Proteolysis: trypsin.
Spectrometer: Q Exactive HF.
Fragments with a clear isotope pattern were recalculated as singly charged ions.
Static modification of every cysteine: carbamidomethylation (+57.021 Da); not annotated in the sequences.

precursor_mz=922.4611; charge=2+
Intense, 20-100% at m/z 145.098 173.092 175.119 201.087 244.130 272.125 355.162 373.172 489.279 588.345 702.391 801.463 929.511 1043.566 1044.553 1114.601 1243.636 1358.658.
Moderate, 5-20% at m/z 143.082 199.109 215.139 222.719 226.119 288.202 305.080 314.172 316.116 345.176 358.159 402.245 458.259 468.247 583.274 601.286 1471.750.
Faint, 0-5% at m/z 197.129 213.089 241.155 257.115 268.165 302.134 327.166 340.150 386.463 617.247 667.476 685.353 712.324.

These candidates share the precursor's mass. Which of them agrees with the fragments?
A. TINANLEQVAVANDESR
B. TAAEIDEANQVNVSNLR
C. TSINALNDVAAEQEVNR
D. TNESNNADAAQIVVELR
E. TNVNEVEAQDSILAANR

Candidate B. Ion matches (b and y): 2 for A, 17 for B, 1 for C, 2 for D and 1 for E.

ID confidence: near certain
Peak assignments: 175.119 y1; 288.202 y2; 402.245 y3; 489.279 y4; 588.345 y5; 702.391 y6; 801.463 y7; 929.511 y8; 1043.566 y9; 1114.601 y10; 1243.636 y11; 1358.658 y12; 1471.750 y13; 173.092 b2; 244.130 b3; 373.172 b4; 601.286 b6; 685.353 y6-NH3; 226.119 b3-H2O; 355.162 b4-H2O; 468.247 b5-H2O; 583.274 b6-H2O; 712.324 b7-H2O; 145.098 a2; 345.176 a4; 143.082 int(AA); 201.087 int(AE); 272.125 int(AAE); 314.172 int(AEI); 316.116 int(DEA); 340.150 int(EID-H2O); 358.159 int(EID)